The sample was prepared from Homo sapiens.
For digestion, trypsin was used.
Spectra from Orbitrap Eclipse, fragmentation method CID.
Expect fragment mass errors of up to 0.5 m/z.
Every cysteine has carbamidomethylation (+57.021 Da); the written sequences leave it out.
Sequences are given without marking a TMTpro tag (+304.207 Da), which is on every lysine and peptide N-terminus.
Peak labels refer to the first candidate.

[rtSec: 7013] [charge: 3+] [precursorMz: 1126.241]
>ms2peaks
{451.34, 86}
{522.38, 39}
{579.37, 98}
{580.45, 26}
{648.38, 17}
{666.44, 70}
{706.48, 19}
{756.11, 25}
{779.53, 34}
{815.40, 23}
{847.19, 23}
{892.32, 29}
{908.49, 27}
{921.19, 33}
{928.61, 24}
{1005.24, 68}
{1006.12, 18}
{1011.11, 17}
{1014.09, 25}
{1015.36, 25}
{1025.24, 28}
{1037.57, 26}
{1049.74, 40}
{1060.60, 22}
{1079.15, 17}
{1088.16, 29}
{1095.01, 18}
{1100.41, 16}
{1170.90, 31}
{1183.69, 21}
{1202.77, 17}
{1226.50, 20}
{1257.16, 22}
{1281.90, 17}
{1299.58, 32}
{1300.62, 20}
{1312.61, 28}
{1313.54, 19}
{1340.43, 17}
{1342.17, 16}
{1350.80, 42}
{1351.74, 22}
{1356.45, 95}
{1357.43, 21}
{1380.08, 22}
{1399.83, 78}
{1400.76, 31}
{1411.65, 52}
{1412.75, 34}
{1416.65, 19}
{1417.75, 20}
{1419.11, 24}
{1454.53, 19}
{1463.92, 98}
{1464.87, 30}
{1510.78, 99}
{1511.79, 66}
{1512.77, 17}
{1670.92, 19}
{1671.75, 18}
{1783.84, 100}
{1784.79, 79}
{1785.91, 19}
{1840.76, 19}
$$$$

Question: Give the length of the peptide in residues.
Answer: It has 25 residues.

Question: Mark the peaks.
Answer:
  1783.84 b12
  1510.78 b10
  579.37 y3
  1463.92 b24²⁺
  1356.45 b21²⁺
  451.34 y1
  1784.79 b12+i
  1399.83 b22²⁺
  666.44 y4
  1005.24 b15-H2O²⁺
  1511.79 b10+i
  1411.65 b9
  1350.80 y10
  1049.74 b16²⁺
  522.38 y2
  1412.75 b9+i
  779.53 y5
  921.19 b13²⁺
  1299.58 b20²⁺
  1170.90 b18²⁺
  892.32 b12²⁺
  1312.61 b8
  908.49 y6
  1037.57 y7
  580.45 y3+i
  1014.09 b15²⁺
  756.11 b10²⁺
  1419.11 b23-H2O²⁺
  1351.74 y10+i
  1183.69 b7
  706.48 b9²⁺
  1840.76 b13
  1670.92 b11
  1313.54 b8+i
  1671.75 b11+i
  648.38 y4-H2O

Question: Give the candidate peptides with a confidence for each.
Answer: WVSDDFEEVVCIGSVAELEELSGAK
Confidence: very high

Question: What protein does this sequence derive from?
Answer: Isoleucine--tRNA ligase, cytoplasmic (IARS1, P41252), residues 470 to 494.

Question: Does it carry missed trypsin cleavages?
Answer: None were missed.

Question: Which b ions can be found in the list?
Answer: b7, b8, b9, b10, b11, b12, b13, b15, b16, b18, b20, b21, b22 and b24.